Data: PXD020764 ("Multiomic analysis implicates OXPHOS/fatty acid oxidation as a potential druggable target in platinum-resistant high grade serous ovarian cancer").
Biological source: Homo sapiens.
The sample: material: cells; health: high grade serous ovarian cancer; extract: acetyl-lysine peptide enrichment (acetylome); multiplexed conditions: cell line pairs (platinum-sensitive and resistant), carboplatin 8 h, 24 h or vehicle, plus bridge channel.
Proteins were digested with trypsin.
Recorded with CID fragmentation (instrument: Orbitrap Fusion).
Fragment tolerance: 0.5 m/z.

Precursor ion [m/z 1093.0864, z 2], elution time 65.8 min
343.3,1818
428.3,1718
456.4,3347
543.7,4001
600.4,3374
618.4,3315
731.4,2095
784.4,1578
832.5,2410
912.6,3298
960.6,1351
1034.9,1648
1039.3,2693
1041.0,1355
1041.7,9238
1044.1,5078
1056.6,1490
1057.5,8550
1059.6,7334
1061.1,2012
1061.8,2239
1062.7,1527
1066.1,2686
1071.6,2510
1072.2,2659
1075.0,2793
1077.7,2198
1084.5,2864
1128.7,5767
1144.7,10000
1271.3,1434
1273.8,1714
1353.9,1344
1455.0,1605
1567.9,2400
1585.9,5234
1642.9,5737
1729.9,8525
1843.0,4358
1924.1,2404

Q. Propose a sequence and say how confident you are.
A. (+229.16)-LLSGPSQESPQTLGK(+42.01)ESR
Match probability: 0.99

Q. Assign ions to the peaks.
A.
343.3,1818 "b1"
428.3,1718 "n/a"
456.4,3347 "b2"
543.7,4001 "n/a"
600.4,3374 "b4"
618.4,3315 "y5"
731.4,2095 "y6"
784.4,1578 "b6 or y14-H2O²⁺"
832.5,2410 "y7"
912.6,3298 "b7"
960.6,1351 "y8"
1034.9,1648 "n/a"
1039.3,2693 "n/a"
1041.0,1355 "n/a"
1041.7,9238 "b8"
1044.1,5078 "n/a"
1056.6,1490 "n/a"
1057.5,8550 "y9"
1059.6,7334 "n/a"
1061.1,2012 "n/a"
1061.8,2239 "n/a"
1062.7,1527 "n/a"
1066.1,2686 "n/a"
1071.6,2510 "n/a"
1072.2,2659 "n/a"
1075.0,2793 "n/a"
1077.7,2198 "n/a"
1084.5,2864 "precursor-H2O²⁺"
1128.7,5767 "b9"
1144.7,10000 "y10"
1271.3,1434 "n/a"
1273.8,1714 "y11"
1353.9,1344 "b11"
1455.0,1605 "b12"
1567.9,2400 "b13"
1585.9,5234 "y14"
1642.9,5737 "y15"
1729.9,8525 "y16"
1843.0,4358 "y17"
1924.1,2404 "b16"

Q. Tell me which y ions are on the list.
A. y5, y6, y7, y8, y9, y10, y11, y14, y15, y16 and y17.

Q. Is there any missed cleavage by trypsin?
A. There are none.

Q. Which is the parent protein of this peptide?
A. DNA-binding protein REPIN1 (REPIN1, Q9BWE0), residues 19 to 36.

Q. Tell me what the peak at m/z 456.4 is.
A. m/z 456.4 is identified as b2, representing the first 2 residues (LL), charge 1+.